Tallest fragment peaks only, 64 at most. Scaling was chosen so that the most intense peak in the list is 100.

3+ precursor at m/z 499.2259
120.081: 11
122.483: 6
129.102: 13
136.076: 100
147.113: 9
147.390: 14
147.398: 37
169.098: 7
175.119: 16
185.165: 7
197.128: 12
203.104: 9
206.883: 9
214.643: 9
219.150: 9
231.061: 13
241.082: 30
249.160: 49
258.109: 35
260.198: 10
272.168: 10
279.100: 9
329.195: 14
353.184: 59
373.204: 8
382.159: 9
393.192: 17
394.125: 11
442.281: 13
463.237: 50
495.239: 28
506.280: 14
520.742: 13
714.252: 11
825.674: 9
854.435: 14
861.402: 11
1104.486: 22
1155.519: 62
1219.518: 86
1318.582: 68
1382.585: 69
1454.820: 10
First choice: IYDDAGW[Dioxidation]HIAM[Oxidation]R
Conf.: 85%
Modified residues: dioxidation on W7 and oxidation on M11
Formula: C65H94N18O21S
Mass error: -0.2 ppm
Intensity explained: 64%
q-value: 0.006
Protein's organism: Trichoplusia ni
Observed mass: 1494.656 Da
What each peak is:
120.081: 11 <?>
122.483: 6 <?>
129.102: 13 <?>
136.076: 100 <Imm-Y>
147.113: 9 <?>
147.390: 14 <?>
147.398: 37 <?>
169.098: 7 <?>
175.119: 16 <y1>
185.165: 7 <?>
197.128: 12 <?>
203.104: 9 <?>
206.883: 9 <?>
214.643: 9 <?>
219.150: 9 <?>
231.061: 13 <int. DD>
241.082: 30 <?>
249.160: 49 <a2>
258.109: 35 <?>
260.198: 10 <?>
272.168: 10 <?>
279.100: 9 <int. YD>
329.195: 14 <y3-CH4SO>
353.184: 59 <?>
373.204: 8 <?>
382.159: 9 <?>
393.192: 17 <y3>
394.125: 11 <int. YDD>
442.281: 13 <y4-CH4SO>
463.237: 50 <y8-CH4SO^2+>
495.239: 28 <y8^2+>
506.280: 14 <y4>
520.742: 13 <?>
714.252: 11 <?>
825.674: 9 <?>
854.435: 14 <?>
861.402: 11 <y6>
1104.486: 22 <y9>
1155.519: 62 <y10-CH4SO>
1219.518: 86 <y10>
1318.582: 68 <y11-CH4SO>
1382.585: 69 <y11>
1454.820: 10 <?>

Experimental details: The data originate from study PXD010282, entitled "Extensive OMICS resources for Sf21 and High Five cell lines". The study covers Spodoptera frugiperda and Trichoplusia ni. For digestion, trypsin was used. The peak lists were processed by MaxQuant, which moves fragments of known charge to their 1+ m/z.